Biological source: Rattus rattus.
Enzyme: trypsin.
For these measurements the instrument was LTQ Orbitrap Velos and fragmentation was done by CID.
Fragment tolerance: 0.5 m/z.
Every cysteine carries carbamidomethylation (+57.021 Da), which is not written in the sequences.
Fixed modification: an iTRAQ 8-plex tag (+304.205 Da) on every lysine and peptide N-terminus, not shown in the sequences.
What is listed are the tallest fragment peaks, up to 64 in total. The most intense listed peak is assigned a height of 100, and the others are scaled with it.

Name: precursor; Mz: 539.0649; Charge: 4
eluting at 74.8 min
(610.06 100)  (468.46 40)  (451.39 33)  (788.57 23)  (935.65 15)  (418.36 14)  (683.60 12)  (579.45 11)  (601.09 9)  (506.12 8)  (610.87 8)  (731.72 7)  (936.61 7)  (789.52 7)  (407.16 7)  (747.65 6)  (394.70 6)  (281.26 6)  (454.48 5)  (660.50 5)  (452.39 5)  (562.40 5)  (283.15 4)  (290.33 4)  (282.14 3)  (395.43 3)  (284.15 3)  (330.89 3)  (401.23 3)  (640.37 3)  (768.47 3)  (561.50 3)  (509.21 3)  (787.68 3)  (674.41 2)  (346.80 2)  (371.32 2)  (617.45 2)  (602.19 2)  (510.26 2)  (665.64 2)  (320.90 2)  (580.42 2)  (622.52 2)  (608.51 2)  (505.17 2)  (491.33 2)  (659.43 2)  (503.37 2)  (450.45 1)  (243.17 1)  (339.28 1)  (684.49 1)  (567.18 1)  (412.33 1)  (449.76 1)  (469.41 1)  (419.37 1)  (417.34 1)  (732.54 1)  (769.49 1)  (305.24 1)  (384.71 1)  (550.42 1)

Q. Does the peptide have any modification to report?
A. Nope.

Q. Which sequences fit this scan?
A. ILEQFPGGSIDLQK - 99%

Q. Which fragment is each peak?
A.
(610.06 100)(y9++)  (468.46 40)(b5++)  (451.39 33)(y1)  (788.57 23)(b4)  (935.65 15)(b5)  (418.36 14)(b1)  (683.60 12)(y10++)  (579.45 11)(y2)  (601.09 9)(y9-H2O++)  (506.12 8)(n/a)  (610.87 8)(n/a)  (731.72 7)(n/a)  (936.61 7)(b5 13C)  (789.52 7)(n/a)  (407.16 7)(n/a)  (747.65 6)(y11++)  (394.70 6)(n/a)  (281.26 6)(n/a)  (454.48 5)(n/a)  (660.50 5)(b3)  (452.39 5)(y1 13C)  (562.40 5)(y2-NH3)  (283.15 4)(n/a)  (290.33 4)(y2++)  (282.14 3)(n/a)  (395.43 3)(n/a)  (284.15 3)(n/a)  (330.89 3)(n/a)  (401.23 3)(n/a)  (640.37 3)(n/a)  (768.47 3)(n/a)  (561.50 3)(n/a)  (509.21 3)(n/a)  (787.68 3)(n/a)  (674.41 2)(n/a)  (346.80 2)(y3++)  (371.32 2)(n/a)  (617.45 2)(b9++)  (602.19 2)(n/a)  (510.26 2)(n/a)  (665.64 2)(n/a)  (320.90 2)(n/a)  (580.42 2)(y2 13C)  (622.52 2)(n/a)  (608.51 2)(n/a)  (505.17 2)(n/a)  (491.33 2)(n/a)  (659.43 2)(n/a)  (503.37 2)(n/a)  (450.45 1)(n/a)  (243.17 1)(n/a)  (339.28 1)(n/a)  (684.49 1)(n/a)  (567.18 1)(n/a)  (412.33 1)(n/a)  (449.76 1)(n/a)  (469.41 1)(n/a)  (419.37 1)(b1 13C)  (417.34 1)(n/a)  (732.54 1)(n/a)  (769.49 1)(n/a)  (305.24 1)(n/a)  (384.71 1)(n/a)  (550.42 1)(n/a)

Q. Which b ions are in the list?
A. b1, b3, b4, b5 and b9.